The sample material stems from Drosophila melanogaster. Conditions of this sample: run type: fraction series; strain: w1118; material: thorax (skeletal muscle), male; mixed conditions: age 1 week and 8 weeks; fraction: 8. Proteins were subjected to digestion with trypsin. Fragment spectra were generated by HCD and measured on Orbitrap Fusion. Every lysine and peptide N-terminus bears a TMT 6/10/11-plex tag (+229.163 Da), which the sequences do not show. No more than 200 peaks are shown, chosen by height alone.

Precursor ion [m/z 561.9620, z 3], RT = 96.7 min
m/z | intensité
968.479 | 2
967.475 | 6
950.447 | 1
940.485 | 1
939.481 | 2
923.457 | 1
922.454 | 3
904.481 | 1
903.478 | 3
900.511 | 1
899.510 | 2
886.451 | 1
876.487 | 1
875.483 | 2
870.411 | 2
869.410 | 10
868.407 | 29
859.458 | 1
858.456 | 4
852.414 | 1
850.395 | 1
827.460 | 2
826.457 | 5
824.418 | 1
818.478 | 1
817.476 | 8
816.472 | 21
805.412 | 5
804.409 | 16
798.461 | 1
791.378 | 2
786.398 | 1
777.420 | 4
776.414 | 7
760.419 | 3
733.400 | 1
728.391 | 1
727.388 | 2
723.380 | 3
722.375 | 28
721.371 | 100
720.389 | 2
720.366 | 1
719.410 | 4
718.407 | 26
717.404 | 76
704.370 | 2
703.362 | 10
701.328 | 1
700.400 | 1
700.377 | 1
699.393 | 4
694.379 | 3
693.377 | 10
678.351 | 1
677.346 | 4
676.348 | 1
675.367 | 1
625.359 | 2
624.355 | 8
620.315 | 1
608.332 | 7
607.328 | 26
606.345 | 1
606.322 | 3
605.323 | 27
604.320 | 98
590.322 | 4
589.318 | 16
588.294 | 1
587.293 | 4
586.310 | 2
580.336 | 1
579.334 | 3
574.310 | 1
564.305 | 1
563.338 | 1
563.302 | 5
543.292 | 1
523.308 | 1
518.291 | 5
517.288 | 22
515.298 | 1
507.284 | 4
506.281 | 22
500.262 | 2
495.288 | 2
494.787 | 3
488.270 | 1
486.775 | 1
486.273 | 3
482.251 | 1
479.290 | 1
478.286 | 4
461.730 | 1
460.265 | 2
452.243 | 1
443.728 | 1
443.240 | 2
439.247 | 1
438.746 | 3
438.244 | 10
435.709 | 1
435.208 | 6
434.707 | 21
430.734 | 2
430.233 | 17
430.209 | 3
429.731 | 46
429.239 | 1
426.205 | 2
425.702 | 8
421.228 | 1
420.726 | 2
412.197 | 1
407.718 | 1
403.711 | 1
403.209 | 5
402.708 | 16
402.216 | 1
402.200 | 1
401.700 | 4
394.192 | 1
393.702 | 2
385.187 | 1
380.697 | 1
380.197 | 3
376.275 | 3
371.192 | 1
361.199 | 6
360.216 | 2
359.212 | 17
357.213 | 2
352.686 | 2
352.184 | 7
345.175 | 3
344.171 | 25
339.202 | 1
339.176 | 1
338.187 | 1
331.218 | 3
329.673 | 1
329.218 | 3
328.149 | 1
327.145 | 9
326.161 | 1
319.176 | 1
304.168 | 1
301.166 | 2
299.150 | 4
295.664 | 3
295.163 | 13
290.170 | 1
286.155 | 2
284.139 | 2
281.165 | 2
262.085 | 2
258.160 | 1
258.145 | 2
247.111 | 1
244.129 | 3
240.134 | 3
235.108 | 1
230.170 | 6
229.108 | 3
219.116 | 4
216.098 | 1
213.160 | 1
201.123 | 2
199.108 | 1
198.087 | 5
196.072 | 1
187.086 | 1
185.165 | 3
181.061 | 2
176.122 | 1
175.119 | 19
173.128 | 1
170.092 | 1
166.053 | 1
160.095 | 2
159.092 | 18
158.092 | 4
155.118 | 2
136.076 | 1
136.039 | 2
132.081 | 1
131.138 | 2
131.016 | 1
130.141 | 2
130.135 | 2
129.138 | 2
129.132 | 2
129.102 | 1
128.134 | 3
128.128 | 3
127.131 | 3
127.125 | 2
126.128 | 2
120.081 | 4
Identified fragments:
m/z 175.119: y1
m/z 361.199: y2
m/z 460.265: y3
m/z 517.288: y4
m/z 604.320: y5
m/z 717.404: y6
m/z 816.472: y7
m/z 359.212: b1
m/z 506.281: b2
m/z 607.328: b3
m/z 721.371: b4
m/z 868.407: b5
m/z 967.475: b6
m/z 158.092: y1-NH3
m/z 344.171: y2-NH3
m/z 443.240: y3-NH3
m/z 500.262: y4-NH3
m/z 586.310: y5-H2O
m/z 587.293: y5-NH3
m/z 699.393: y6-H2O
m/z 700.377: y6-NH3
m/z 798.461: y7-H2O
m/z 899.510: y8-CH4SO
m/z 488.270: b2-H2O
m/z 589.318: b3-H2O
m/z 703.362: b4-H2O
m/z 804.409: b5-CH4SO
m/z 850.395: b5-H2O
m/z 903.478: b6-CH4SO
m/z 950.447: b6-NH3
m/z 331.218: a1
m/z 478.286: a2
m/z 579.334: a3
m/z 693.377: a4
m/z 939.481: a6
m/z 173.128: IS-CO internal
m/z 185.165: VI-CO internal
m/z 198.087: TN-H2O internal
m/z 201.123: IS internal
m/z 213.160: VI internal
m/z 216.098: TN internal
m/z 219.116: M(ox)V-CO internal
m/z 240.134: ISG-H2O internal
m/z 244.129: SGV internal
m/z 247.111: M(ox)V internal
m/z 258.145: ISG internal
m/z 258.160: VW-CO internal
m/z 262.085: NM(ox) internal
m/z 286.155: VW internal
m/z 357.213: VISG internal
m/z 430.209: SGVW internal
m/z 120.081: F immonium
m/z 159.092: W immonium
m/z 230.170: intact tag
m/z 126.128: reporter
m/z 127.125: reporter
m/z 127.131: reporter
m/z 128.128: reporter
m/z 128.134: reporter
m/z 129.132: reporter
m/z 129.138: reporter
m/z 130.135: reporter
m/z 130.141: reporter
m/z 131.138: reporter
m/z 160.095: W immonium M+1
m/z 176.122: y1 M+1
m/z 345.175: y2-NH3 M+1
m/z 360.216: b1 M+1
m/z 479.290: a2 M+1
m/z 507.284: b2 M+1
m/z 518.291: y4 M+1
m/z 580.336: a3 M+1
m/z 588.294: y5-NH3 M+1
m/z 590.322: b3-H2O M+1
m/z 605.323: y5 M+1
m/z 606.322: y5 M+2
m/z 608.332: b3 M+1
m/z 694.379: a4 M+1
m/z 700.400: y6-H2O M+1
m/z 704.370: b4-H2O M+1
m/z 718.407: y6 M+1
m/z 719.410: y6 M+2
m/z 722.375: b4 M+1
m/z 723.380: b4 M+2
m/z 805.412: b5-CH4SO M+1
m/z 817.476: y7 M+1
m/z 818.478: y7 M+2
m/z 869.410: b5 M+1
m/z 870.411: b5 M+2
m/z 900.511: y8-CH4SO M+1
m/z 904.481: b6-CH4SO M+1
m/z 940.485: a6 M+1
m/z 968.479: b6 M+1
Top candidate: EFTNM(ox)VISGVWR
Probability correct: 99%
Molecular formula: C73[13C]4H119N18[15N]O21S; Mass error: -0.7 ppm; Share of listed intensity explained: 71%; Cleavages seen: 11 of 11; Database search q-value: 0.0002; Species: Drosophila melanogaster